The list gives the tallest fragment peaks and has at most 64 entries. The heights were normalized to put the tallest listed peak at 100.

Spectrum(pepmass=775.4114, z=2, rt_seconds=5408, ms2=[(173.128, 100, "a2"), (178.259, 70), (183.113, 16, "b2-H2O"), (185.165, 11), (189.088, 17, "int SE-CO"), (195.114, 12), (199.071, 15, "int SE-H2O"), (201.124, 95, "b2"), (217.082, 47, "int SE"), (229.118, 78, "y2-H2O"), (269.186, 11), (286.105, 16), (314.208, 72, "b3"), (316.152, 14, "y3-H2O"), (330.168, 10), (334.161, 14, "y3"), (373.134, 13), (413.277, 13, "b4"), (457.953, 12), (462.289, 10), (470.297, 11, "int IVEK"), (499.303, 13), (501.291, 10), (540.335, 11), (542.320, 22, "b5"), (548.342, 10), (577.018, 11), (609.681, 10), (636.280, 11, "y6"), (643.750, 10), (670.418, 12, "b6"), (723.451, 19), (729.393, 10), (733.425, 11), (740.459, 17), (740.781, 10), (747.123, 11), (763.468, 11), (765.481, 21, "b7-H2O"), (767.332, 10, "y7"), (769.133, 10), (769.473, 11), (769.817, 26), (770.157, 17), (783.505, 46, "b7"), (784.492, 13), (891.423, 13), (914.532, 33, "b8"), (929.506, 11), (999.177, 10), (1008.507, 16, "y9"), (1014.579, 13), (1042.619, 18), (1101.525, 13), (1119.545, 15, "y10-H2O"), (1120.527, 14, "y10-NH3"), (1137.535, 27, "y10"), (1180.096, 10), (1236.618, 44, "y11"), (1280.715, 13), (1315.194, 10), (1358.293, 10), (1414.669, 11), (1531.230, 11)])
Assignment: SLIVEKIMQSSSEV (confidence 0.99)
Molecular formula: C66H116N16O24S; Calculated monoisotopic mass: 1548.8069 Da; Bond coverage: 8 of 13; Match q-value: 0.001; Protein: 60 kDa heat shock protein, mitochondrial (HSPD1, P10809); Position in protein: 488-501; Neutral mass: 1548.808 Da

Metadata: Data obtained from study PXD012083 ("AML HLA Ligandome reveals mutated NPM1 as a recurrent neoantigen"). The sample originates from Homo sapiens. Sample preparation did not include digestion with a protease. How were the ions fragmented? By HCD.